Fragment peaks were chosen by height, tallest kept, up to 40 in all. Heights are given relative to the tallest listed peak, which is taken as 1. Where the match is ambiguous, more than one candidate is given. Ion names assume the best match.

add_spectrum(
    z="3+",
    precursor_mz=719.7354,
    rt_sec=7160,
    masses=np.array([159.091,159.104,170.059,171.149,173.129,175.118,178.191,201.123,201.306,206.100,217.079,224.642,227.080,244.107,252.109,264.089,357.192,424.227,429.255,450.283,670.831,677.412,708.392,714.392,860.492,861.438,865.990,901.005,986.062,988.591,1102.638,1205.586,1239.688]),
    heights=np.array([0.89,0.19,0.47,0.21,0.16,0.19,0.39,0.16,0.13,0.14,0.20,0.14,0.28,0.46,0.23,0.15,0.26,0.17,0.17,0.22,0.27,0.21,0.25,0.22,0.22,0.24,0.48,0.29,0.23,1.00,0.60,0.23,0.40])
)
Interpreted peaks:
m/z 988.591: y8+
m/z 159.091: imm(W)
m/z 1102.638: y9+
m/z 244.107: b2+
m/z 1239.688: y10+
m/z 901.005: y15++
m/z 357.192: b3+
m/z 986.062: y17++
m/z 252.109: internal HN
m/z 450.283: y3+
m/z 677.412: y5+
Best hit: WGLAYTLLHNPTLQVFRK 90%
Modifications: none
Error: -2.4 ppm
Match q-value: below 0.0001
Source protein: Receptor for retinol uptake STRA6 (STRA6, Q9BX79)
Protein's organism: Homo sapiens
Measured neutral mass: 2156.184 Da
Stretches of unproven order: A4-L8, P11-L13, Q14-V15, F16-K18

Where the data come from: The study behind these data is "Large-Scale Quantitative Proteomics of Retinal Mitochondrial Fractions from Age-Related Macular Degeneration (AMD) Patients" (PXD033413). The sample originates from Homo sapiens. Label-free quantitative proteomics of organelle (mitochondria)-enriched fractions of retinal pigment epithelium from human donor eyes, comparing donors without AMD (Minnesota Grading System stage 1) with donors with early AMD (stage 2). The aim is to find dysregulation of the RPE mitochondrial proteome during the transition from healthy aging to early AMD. Experimental condition: material: retinal pigment epithelium, organelle-enriched fraction; clinical group: early AMD (Minnesota Grading System stage 2). Enzyme used for proteolysis: trypsin. MS/MS acquired on Orbitrap Fusion Lumos.